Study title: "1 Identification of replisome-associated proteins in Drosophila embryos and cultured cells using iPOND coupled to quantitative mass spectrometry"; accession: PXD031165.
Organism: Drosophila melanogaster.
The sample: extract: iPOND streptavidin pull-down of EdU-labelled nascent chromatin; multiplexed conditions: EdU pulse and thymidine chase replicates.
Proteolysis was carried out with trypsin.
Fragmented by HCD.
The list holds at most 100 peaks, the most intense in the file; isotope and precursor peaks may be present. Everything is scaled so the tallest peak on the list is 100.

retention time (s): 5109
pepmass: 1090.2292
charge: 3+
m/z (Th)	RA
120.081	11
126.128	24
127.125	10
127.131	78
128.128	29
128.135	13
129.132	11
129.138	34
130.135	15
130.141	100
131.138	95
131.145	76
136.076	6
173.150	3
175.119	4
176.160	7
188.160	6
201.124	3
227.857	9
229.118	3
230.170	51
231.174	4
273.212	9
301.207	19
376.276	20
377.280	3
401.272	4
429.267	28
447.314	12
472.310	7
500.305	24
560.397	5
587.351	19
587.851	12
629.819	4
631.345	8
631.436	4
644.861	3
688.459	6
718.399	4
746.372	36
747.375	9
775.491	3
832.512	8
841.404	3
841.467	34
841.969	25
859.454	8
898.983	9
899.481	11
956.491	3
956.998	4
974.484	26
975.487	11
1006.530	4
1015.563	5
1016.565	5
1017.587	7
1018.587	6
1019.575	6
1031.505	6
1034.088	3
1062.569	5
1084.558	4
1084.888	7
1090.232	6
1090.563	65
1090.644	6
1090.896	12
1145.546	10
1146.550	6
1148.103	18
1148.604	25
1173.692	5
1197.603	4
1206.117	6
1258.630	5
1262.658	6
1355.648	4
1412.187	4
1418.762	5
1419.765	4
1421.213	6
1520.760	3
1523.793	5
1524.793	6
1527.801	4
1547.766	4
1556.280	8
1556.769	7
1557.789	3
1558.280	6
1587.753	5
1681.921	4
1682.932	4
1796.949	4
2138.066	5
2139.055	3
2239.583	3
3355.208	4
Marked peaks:
376.276 y_1 +K(+229.16)
447.314 y_2 +A
560.397 y_3 +L
631.436 y_4 +A
688.459 y_5 +G
775.491 y_6 +S
832.512 y_7 +G
1017.587 y_9 +GQ
1173.692 y_10 +R
587.351 y_10²⁺
644.861 y_11²⁺ +D
718.399 y_12²⁺ +F
1681.921 y_14 +FV
841.467 y_14²⁺
1796.949 y_15 +D
898.983 y_15²⁺
956.491 y_16²⁺ +D
1062.569 y_18²⁺ +LV
1148.103 y_20²⁺ +GN
301.207 b_1 +(+229.16)-A
429.267 b_2 +Q
500.305 b_3 +A
631.345 b_4 +M
746.372 b_5 +D
859.454 b_6 +L
974.484 b_7 +D
1031.505 b_8 +G
1145.546 b_9 +N
1258.630 b_10 +L
1587.753 b_13 +VDD
1418.762 y_12-NH3
273.212 a_1
401.272 a_2
472.310 a_3
1084.558 prec-NH3³⁺
1090.232 prec³⁺
201.124 int DL-CO
229.118 int DL
120.081 imm. F
230.170 whole tag
126.128 reporter
127.125 reporter
127.131 reporter
128.128 reporter
128.135 reporter
129.132 reporter
129.138 reporter
130.135 reporter
130.141 reporter
131.138 reporter
131.145 reporter
231.174 whole tag isotope
377.280 y_1 isotope
587.851 y_10²⁺ isotope
747.375 b_5 isotope
841.969 y_14²⁺ isotope
899.481 y_15²⁺ isotope
956.998 y_16²⁺ isotope
975.487 b_7 isotope
1018.587 y_9 isotope
1084.888 prec-NH3³⁺ isotope
1146.550 b_9 isotope
1148.604 y_20²⁺ isotope
1419.765 y_12-NH3 isotope
1682.932 y_14 isotope
Possible peptides: {"(+229.16)-AQAMDLDGNLVDDFVFDRGQGSGALAK(+229.16)": "confident, 99%"}
Modifications: a TMT 6/10/11-plex tag on the N-terminus and a TMT 6/10/11-plex tag on K27; Cleavages seen: 24 of 26; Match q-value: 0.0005; Protein match: L-2-hydroxyglutarate dehydrogenase, mitochondrial (L2HGDH, Q9VJ28); Protein positions: 394-420; Organism: Drosophila melanogaster; Observed mass: 3267.666 Da